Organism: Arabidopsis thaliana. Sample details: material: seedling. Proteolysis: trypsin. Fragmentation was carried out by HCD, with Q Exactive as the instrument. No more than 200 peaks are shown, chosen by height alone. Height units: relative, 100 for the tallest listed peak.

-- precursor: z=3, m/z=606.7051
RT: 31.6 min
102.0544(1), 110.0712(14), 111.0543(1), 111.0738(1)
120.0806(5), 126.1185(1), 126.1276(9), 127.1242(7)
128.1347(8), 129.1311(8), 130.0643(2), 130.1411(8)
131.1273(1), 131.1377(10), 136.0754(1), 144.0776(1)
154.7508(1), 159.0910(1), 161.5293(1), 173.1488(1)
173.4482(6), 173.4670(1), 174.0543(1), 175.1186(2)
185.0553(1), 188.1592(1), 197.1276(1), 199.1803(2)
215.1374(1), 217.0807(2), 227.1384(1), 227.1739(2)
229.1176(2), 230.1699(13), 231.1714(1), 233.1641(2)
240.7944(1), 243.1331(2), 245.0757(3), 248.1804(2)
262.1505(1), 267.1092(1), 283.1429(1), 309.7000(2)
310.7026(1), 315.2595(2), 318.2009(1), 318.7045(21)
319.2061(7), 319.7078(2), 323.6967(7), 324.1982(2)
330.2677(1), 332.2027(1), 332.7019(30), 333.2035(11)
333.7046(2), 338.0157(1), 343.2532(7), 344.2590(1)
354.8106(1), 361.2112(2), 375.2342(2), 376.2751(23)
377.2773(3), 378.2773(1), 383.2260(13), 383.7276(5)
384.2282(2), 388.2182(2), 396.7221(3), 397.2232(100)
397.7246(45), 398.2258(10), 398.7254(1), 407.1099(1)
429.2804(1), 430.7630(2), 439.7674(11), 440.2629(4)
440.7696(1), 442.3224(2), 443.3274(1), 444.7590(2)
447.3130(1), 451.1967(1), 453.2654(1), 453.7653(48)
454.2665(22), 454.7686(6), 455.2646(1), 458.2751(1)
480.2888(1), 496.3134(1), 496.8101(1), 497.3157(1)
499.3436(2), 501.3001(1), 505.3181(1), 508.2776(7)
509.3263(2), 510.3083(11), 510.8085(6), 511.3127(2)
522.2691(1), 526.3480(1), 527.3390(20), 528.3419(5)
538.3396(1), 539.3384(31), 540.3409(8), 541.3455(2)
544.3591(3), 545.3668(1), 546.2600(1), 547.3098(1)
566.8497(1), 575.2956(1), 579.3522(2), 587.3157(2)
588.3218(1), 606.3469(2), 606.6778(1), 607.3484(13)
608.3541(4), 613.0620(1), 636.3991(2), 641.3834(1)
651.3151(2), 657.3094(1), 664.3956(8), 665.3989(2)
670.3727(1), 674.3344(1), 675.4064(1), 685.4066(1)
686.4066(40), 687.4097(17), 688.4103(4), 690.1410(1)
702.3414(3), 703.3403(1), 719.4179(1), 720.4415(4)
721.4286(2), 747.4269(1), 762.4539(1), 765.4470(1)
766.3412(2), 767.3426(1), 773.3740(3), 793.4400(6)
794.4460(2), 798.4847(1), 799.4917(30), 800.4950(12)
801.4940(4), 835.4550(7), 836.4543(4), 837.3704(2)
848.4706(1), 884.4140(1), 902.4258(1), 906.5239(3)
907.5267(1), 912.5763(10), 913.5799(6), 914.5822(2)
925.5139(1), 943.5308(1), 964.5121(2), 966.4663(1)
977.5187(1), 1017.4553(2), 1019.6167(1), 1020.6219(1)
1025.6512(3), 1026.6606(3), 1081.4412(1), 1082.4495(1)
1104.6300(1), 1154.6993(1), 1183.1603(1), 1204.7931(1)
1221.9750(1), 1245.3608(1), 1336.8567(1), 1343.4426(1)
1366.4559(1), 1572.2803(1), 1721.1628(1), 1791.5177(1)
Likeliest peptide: [+229.1629]-LPSHELLLFYK[+229.1629]
Probability correct: 0.99
Chemical formula: C83[13C]8H142N16[15N]2O20; Calculated mass: 1817.0857 Da; Mass error: +4.3 ppm; Bond coverage: 9 of 10; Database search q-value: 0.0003; Observed mass: 1817.093 Da; Residues whose order the peaks leave open: P2-S3
Fragment annotation:
m/z 397.2232: b5(2+)
m/z 453.7653: b6(2+)
m/z 397.7246: b5(2+) iso1
m/z 686.4066: y3
m/z 539.3384: y2
m/z 799.4917: y4
m/z 332.7019: b4(2+)
m/z 376.2751: y1
m/z 454.2665: b6(2+) iso1
m/z 527.3390: b3
m/z 687.4097: y3 iso1
m/z 110.0712: immonium H
m/z 230.1699: tag ion
m/z 800.4950: y4 iso1
m/z 510.3083: b7(2+)
m/z 333.2035: b4(2+) iso1
m/z 398.2258: b5(2+) iso2
m/z 912.5763: y5
m/z 131.1377: tag reporter
m/z 126.1276: tag reporter
m/z 664.3956: b4
m/z 130.1411: tag reporter
m/z 540.3409: y2 iso1
m/z 128.1347: tag reporter
m/z 129.1311: tag reporter
m/z 127.1242: tag reporter
m/z 323.6967: b4-H2O(2+)
m/z 343.2532: b1
m/z 793.4400: b5
m/z 913.5799: y5 iso1
m/z 454.7686: b6(2+) iso2
m/z 510.8085: b7(2+) iso1
m/z 528.3419: b3 iso1
m/z 120.0806: immonium F
m/z 688.4103: y3 iso2
m/z 801.4940: y4 iso2
m/z 1025.6512: y6
m/z 377.2773: y1 iso1
m/z 906.5239: b6
m/z 1026.6606: y6 iso1
m/z 509.3263: b3-H2O
m/z 324.1982: b4-H2O(2+) iso1
m/z 511.3127: b7(2+) iso2
m/z 243.1331: int EL
m/z 794.4460: b5 iso1
m/z 914.5822: y5 iso2
m/z 444.7590: b6-H2O(2+)
m/z 388.2182: b5-H2O(2+)
m/z 227.1739: int LL
m/z 199.1803: int LL-CO
m/z 333.7046: b4(2+) iso2
m/z 499.3436: a3
m/z 665.3989: b4 iso1
m/z 636.3991: a4
m/z 315.2595: a1
m/z 541.3455: y2 iso2
m/z 1019.6167: b7
m/z 765.4470: a5
m/z 136.0754: immonium Y
m/z 907.5267: b6 iso1
m/z 215.1374: int EL-CO
m/z 102.0544: immonium E
m/z 111.0738: immonium H iso1
m/z 501.3001: b7-H2O(2+)
m/z 566.8497: b8(2+)
m/z 1154.6993: y7
m/z 398.7254: b5(2+) iso3
m/z 1020.6219: b7 iso1
m/z 267.1092: int HE
m/z 344.2590: b1 iso1
m/z 231.1714: tag ion iso1
m/z 378.2773: y1 iso2
m/z 126.1185: tag reporter